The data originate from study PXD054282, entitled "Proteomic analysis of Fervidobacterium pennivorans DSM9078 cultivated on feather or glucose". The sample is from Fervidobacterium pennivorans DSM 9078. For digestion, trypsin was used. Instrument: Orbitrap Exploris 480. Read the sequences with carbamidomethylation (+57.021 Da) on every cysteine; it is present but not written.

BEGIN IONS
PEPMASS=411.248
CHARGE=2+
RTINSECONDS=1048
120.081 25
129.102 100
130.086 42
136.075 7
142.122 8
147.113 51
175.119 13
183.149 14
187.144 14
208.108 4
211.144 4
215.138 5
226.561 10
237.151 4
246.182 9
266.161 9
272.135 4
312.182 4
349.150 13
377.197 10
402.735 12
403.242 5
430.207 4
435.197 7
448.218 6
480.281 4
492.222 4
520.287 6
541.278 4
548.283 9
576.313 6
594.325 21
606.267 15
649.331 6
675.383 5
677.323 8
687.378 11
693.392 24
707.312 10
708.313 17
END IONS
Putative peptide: KVNSFVK
Est. probability: 0.99
Modifications: none; Share of listed intensity explained: 60%; Bond coverage: 5 of 6; Source protein: tRNA (adenine(58)-N(1))-methyltransferase TrmI (Ferpe_1947, H9UEQ3); Taxon: Fervidobacterium pennivorans; Measured neutral mass: 820.481 Da; Residues the ladder does not order: S4-F5
Ions assigned: immonium F = 120.081, y(1)-H2O = 129.102, y(1)-NH3 = 130.086, y(1) = 147.113, b(2)-NH3 = 211.144, y(2) = 246.182, internal-NSF = 349.150, parent-NH3(2+) = 402.735, internal-VNSF = 448.218, y(4) = 480.281, b(5) = 576.313, y(5) = 594.325, b(6) = 675.383, y(6) = 693.392
Likely co-fragmented peptide: LTNDMAR [z=2] - y(1) = 175.119, b(2) = 215.138, y(3) = 377.197, y(4) = 492.222, y(5) = 606.267, y(6) = 707.312